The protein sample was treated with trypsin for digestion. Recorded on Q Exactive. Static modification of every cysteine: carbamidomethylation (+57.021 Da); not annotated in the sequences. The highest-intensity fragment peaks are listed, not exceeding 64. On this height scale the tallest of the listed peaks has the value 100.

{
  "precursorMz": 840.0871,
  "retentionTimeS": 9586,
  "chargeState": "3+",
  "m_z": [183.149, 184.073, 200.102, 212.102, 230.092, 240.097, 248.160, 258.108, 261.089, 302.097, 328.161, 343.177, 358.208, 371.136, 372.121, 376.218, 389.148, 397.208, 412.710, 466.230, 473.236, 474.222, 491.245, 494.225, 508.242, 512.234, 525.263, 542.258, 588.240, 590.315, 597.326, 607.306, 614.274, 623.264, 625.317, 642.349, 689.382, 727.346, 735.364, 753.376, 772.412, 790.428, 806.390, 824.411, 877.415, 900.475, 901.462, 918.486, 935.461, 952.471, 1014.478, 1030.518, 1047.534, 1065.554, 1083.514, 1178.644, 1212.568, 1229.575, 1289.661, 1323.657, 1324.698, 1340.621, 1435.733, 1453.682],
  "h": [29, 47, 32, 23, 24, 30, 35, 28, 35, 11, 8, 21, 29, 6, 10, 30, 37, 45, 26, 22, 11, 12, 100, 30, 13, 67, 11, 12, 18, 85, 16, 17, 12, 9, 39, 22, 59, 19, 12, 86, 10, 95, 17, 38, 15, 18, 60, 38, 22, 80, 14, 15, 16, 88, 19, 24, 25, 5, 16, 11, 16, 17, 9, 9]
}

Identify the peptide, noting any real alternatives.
{"PLADDLQAQMEQLFQTVVDQTK": "99%"}

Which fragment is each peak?
183.149 [a2] | 200.102 [int. QA] | 240.097 [int. EQ-H2O] | 248.160 [y2] | 258.108 [int. EQ] | 261.089 [int. ME] | 302.097 [int. ADD] | 328.161 [int. QAQ] | 358.208 [y3-H2O] | 371.136 [int. QME-H2O] | 376.218 [y3] | 389.148 [int. QME] | 397.208 [b4] | 473.236 [y4-H2O] | 474.222 [y4-NH3] | 491.245 [y4] | 494.225 [b5-H2O] | 512.234 [b5] | 590.315 [y5] | 597.326 [a6] | 607.306 [b6-H2O] | 625.317 [b6] | 689.382 [y6] | 735.364 [b7-H2O] | 753.376 [b7] | 772.412 [y7-H2O] | 790.428 [y7] | 824.411 [b8] | 900.475 [y8-H2O] | 901.462 [y8-NH3] | 918.486 [y8] | 952.471 [b9] | 1065.554 [y9] | 1083.514 [b10] | 1178.644 [y10] | 1289.661 [y11-NH3] | 1340.621 [b12] | 1435.733 [y12]

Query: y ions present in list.
y2, y3, y4, y5, y6, y7, y8, y9, y10 and y12.

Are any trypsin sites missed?
No missed cleavages.

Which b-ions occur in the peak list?
b4, b5, b6, b7, b8, b9, b10 and b12.